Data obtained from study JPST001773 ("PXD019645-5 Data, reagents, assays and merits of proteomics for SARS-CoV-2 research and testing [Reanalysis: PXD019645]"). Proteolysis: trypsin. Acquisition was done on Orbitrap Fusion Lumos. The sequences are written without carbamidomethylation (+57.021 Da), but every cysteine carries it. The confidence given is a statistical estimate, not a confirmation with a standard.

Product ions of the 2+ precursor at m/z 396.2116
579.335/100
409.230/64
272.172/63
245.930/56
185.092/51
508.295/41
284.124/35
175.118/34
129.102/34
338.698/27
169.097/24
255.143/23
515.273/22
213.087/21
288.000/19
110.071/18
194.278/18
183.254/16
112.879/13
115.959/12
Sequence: DPAVHPR
Probability: 99%
Monoisotopic mass: 790.4086 Da
Explained intensity: 72%
Cleavages seen: 6 of 6
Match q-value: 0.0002
Order not fixed by the main ion series: none
Fragment assignments:
175.118: y1
272.172: y2
409.230: y3
508.295: y4
579.335: y5
338.698: y6 2+
213.087: b2
284.124: b3
255.143: y2-NH3
185.092: a2
169.097: internal-PA
110.071: imm H